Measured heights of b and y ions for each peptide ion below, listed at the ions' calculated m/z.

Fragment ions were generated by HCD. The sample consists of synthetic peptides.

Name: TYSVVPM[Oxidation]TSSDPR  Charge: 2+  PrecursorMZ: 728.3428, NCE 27
175.119 [1] "y1"
265.118 [11] "b2"
272.172 [52] "y2"
352.150 [7] "b3"
451.219 [14] "b4"
453.703 [11] "y8++"
503.237 [3] "y9++"
550.287 [9] "b5"
561.263 [1] "y5"
596.287 [1] "y11++"
662.310 [1] "y6"
809.346 [1] "y7"
906.399 [100] "y8"
1005.467 [16] "y9"
1104.535 [3] "y10"
1184.514 [1] "b11"
1191.567 [11] "y11"

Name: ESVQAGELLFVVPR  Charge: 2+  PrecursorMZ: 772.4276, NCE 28
175.119 [4] "y1"
217.082 [7] "b2"
272.172 [47] "y2"
316.150 [5] "b3"
371.240 [44] "y3"
444.209 [8] "b4"
470.309 [19] "y4"
515.246 [10] "b5"
572.267 [2] "b6"
614.856 [9] "y11++"
617.377 [50] "y5"
664.390 [3] "y12++"
701.310 [5] "b7"
730.461 [33] "y6"
814.394 [6] "b8"
843.545 [32] "y7"
927.478 [6] "b9"
972.588 [16] "y8"
1029.609 [100] "y9"
1074.547 [4] "b10"
1100.646 [80] "y10"
1173.615 [4] "b11"
1228.705 [29] "y11"
1272.683 [2] "b12"
1327.773 [2] "y12"

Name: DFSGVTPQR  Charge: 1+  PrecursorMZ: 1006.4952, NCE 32
175.119 [23] "y1"
400.230 [25] "y3"
407.156 [6] "b4"
506.225 [6] "b5"
607.272 [11] "b6"
657.368 [8] "y6"
891.468 [100] "y8"

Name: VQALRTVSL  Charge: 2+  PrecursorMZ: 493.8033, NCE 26
132.102 [16] "y1"
219.134 [21] "y2"
228.134 [31] "b2"
299.171 [6] "b3"
428.256 [4] "b8++"
444.269 [8] "y8++"
575.351 [6] "y5"
669.404 [5] "b6"
688.435 [14] "y6"
759.472 [100] "y7"
768.473 [21] "b7"
855.505 [9] "b8"

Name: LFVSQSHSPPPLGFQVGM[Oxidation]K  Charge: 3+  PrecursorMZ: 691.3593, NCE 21
147.113 [6] "y1"
261.160 [55] "b2"
294.148 [2] "y2"
351.170 [8] "y3"
360.228 [11] "b3"
363.186 [3] "y6++"
391.697 [4] "y7++"
443.725 [2] "b8++"
450.238 [6] "y4"
492.251 [20] "b9++"
496.765 [4] "y9++"
540.777 [33] "b10++"
545.292 [24] "y10++"
575.319 [14] "b5"
578.297 [6] "y5"
589.304 [16] "b11++"
593.818 [26] "y11++"
637.334 [5] "y12++"
645.846 [19] "b12++"
674.356 [13] "b13++"
725.365 [7] "y6"
747.891 [3] "b14++"
749.380 [11] "y14++"
782.387 [41] "y7"
811.920 [4] "b15++"
813.409 [9] "y15++"
856.925 [47] "y16++"
861.454 [6] "b16++"
886.442 [16] "b8"
895.471 [10] "y8"
906.459 [100] "y17++"
979.993 [13] "y18++"
983.495 [7] "b9"
992.523 [30] "y9"
1089.576 [8] "y10"
1186.629 [5] "y11"
1290.684 [3] "b12"

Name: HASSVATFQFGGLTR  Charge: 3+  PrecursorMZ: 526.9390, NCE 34
175.119 [19] "y1"
195.129 [1] "y3++"
209.103 [18] "b2"
241.622 [1] "b5++"
252.150 [1] "y5++"
276.167 [8] "y2"
277.140 [4] "b6++"
296.135 [6] "b3"
325.685 [4] "y6++"
327.664 [6] "b7++"
383.167 [9] "b4"
389.251 [4] "y3"
401.198 [2] "b8++"
446.272 [17] "y4"
463.248 [1] "y8++"
465.227 [3] "b9++"
482.236 [24] "b5"
503.294 [97] "y5"
538.762 [1] "b10++"
553.273 [36] "b6"
650.362 [100] "y6"
654.321 [31] "b7"
778.421 [36] "y7"
801.389 [6] "b8"
925.489 [7] "y8"
929.448 [7] "b9"
1026.537 [2] "y9"

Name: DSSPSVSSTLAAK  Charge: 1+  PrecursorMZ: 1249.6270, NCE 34
147.113 [10] "y1"
218.150 [22] "y2"
289.187 [42] "y3"
290.098 [3] "b3"
387.151 [7] "b4"
402.271 [59] "y4"
474.183 [19] "b5"
503.319 [54] "y5"
573.251 [35] "b6"
590.351 [52] "y6"
660.284 [31] "b7"
677.383 [100] "y7"
747.316 [4] "b8"
776.451 [17] "y8"
848.363 [12] "b9"
863.483 [4] "y9"
960.536 [53] "y10"
961.447 [11] "b10"
1032.484 [12] "b11"
1047.568 [14] "y11"
1103.521 [6] "b12"
1134.600 [20] "y12"